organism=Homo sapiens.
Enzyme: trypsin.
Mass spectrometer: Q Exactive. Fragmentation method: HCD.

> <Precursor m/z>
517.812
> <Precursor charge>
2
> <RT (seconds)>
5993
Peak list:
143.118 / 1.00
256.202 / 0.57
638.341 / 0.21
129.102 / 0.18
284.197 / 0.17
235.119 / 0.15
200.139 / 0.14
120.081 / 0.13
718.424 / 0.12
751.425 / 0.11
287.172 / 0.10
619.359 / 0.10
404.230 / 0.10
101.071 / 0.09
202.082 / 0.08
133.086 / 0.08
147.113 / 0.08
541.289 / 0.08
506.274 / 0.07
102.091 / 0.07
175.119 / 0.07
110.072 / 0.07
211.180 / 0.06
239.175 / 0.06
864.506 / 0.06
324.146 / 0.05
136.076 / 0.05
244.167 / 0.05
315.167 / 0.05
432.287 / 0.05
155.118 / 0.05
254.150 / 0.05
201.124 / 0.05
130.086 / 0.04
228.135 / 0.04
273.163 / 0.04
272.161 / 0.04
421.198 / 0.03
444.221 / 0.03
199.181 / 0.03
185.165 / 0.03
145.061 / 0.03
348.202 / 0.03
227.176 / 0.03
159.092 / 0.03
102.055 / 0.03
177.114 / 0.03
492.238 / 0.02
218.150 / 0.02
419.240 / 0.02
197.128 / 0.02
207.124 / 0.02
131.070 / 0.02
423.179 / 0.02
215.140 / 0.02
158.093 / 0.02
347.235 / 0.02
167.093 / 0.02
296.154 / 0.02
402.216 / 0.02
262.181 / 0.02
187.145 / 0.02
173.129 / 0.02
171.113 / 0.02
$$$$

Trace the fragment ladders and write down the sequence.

The 2+ precursor ion, m/z 517.812, has neutral mass 1033.609 Da.

For the y series, read from the C-terminus and start from water plus a proton (19.018):
y1 147.113: +128.095 = K
y2 218.150: +71.037 = A
y3 404.230: +186.080 = W
y4 541.289: +137.059 = H
y5 638.341: +97.052 = P
y6 751.425: +113.084 = L/I
y7 864.506: +113.081 = L/I
Delta mass, final y ion to intact peptide (MH+): 170.11 = L/I with the terminal +57.02

The b series goes from the N-terminus, and its starting value is a proton (1.007):
b1 171.113: +170.106 = L/I with the terminal +57.02
b2 284.197: +113.084 = L/I

It matches (cam)-LLLPHWAK, which is 1033.607 Da by calculation. The ladders do not distinguish L from I.

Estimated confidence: 85%
What each peak is:
ion	m/z
y1 +K	147.11
y2 +A	218.15
y3 +W	404.23
y4 +H	541.29
y5 +P	638.34
y6 +L	751.43
y7 +L	864.51
b1 +(cam)-L	171.11
b2 +L	284.20
y1-H2O	129.10
y1-NH3	130.09
y2-H2O	200.14
y2-NH3	201.12
a1	143.12
a2	256.20
internal LL-CO	199.18
internal PH-CO	207.12
internal LL	227.18
internal PH	235.12
internal HW	324.15
internal LPH	348.20
internal PHW	421.20
internal PHWA	492.24
immonium H	110.07
immonium W	159.09